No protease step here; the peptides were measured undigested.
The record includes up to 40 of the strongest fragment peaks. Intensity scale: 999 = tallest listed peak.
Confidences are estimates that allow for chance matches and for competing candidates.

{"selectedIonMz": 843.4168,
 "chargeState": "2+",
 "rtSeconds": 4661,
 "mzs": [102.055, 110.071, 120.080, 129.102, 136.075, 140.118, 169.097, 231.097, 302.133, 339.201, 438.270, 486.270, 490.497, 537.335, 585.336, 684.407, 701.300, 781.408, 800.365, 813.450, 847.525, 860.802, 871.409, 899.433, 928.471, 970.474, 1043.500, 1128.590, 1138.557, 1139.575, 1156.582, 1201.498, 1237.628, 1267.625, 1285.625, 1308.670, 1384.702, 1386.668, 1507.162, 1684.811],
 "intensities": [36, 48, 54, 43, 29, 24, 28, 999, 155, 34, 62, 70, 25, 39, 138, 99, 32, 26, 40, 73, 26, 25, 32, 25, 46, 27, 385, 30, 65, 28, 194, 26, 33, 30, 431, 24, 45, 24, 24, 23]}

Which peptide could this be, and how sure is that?
FPAAVVVEDDLEVAPD, 99%

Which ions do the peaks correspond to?
102.055 (immonium E); 120.080 (immonium F); 169.097 (PA internal); 231.097 (y2); 302.133 (y3); 339.201 (PAAV internal); 438.270 (PAAVV internal); 486.270 (b5); 537.335 (PAAVVV internal); 585.336 (b6); 684.407 (b7); 813.450 (b8); 928.471 (b9); 1043.500 (b10); 1128.590 (a11); 1156.582 (b11); 1267.625 (b12-H2O); 1285.625 (b12); 1384.702 (b13)